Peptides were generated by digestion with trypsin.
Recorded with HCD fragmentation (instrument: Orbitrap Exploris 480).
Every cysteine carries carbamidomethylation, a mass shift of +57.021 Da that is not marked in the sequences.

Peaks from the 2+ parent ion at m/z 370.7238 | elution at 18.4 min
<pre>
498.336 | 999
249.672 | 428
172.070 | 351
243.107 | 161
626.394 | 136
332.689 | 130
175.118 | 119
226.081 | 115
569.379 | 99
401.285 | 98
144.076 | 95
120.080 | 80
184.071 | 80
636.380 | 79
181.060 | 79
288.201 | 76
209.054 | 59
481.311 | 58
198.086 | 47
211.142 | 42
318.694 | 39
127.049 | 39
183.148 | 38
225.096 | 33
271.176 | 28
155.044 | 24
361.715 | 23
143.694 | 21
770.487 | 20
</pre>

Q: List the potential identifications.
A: NGAPLLR
Probability correct: 0.99

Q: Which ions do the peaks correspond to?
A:
ion	m/z
a2	144.08
b2-NH3	155.04
b2	172.07
y1	175.12
internal-PL-CO	183.15
internal-PL	211.14
b3-H2O	225.10
b3-NH3	226.08
b3	243.11
y4²⁺	249.67
y2-NH3	271.18
y2	288.20
p-H2O²⁺	361.72
y3	401.29
y4-NH3	481.31
y4	498.34
y6	626.39

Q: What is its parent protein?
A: Bromodomain-containing protein 1 (BRD1, O95696), residues 488 to 494.